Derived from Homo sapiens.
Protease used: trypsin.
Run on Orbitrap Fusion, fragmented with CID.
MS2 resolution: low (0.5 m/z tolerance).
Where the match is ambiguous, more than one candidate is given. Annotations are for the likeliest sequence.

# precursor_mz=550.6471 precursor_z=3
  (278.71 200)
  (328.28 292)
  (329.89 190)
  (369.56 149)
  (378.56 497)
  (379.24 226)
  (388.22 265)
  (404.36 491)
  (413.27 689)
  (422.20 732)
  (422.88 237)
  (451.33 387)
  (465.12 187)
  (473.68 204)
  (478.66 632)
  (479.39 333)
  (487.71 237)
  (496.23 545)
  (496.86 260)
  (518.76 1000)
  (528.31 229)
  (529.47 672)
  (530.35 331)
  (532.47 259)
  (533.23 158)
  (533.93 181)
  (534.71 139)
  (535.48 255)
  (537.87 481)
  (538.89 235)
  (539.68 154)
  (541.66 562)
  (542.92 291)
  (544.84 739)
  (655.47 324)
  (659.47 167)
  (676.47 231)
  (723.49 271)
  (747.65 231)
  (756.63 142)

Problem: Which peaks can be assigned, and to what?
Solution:
- y1 +K(tmtpro), 451.33
- y3 +QP, 676.47
- y4++ +M, 404.36
- b3++ +(tmtpro)-GGH, 278.71
- b4 +V, 655.47
- b4++, 328.28
- b5 +T, 756.63
- b5++, 378.56
- b6++ +S, 422.20
- b7++ +M, 487.71
- y3-NH3, 659.47
- b8-H2O++, 542.92
- a3, 528.31
- prec-H2O+++, 544.84

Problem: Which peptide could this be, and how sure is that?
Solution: (tmtpro)-GGHVTSMQPK(tmtpro)
Conf.: 99%
Competing matches: nothing close